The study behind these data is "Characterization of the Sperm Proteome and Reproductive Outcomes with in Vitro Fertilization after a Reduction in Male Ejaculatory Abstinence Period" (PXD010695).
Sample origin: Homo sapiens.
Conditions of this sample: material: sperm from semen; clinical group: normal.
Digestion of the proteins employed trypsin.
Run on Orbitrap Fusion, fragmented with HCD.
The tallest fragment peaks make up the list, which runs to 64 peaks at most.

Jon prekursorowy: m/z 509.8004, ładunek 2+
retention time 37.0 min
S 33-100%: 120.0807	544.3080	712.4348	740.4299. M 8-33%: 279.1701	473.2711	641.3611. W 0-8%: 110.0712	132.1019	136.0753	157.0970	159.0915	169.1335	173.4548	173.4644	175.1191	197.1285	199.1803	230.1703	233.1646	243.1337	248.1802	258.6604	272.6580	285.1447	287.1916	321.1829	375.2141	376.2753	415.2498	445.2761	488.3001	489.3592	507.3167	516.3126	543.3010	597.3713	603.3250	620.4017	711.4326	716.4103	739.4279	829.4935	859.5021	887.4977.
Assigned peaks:
- 132.1019: y_1 +L
- 279.1701: y_2 +F
- 287.1916: b_1 +(+229.16)-G
- 473.2711: b_2 +W
- 544.3080: b_3 +A
- 641.3611: b_4 +P
- 740.4299: b_5 +V
- 887.4977: b_6 +F
- 445.2761: a_2
- 516.3126: a_3
- 712.4348: a_5
- 859.5021: a_6
- 169.1335: int PV-CO
- 197.1285: int PV
- 120.0807: immonium F
- 159.0915: immonium W
- 230.1703: whole tag
Best hit: (+229.16)-GWAPVFL
Confidence in the match: 0.99
Runners-up: n/a
Modifications: a TMT 6/10/11-plex tag on the N-terminus | Formula: C49[13C]4H76N9[15N]O10 | Calculated mass: 1017.5850 Da | Precursor mass error: +1.2 ppm | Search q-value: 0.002 | Taxon: Homo sapiens | Measured neutral mass: 1017.586 Da | Cleavage: one end was not made by the enzyme | Residues whose order the peaks leave open: none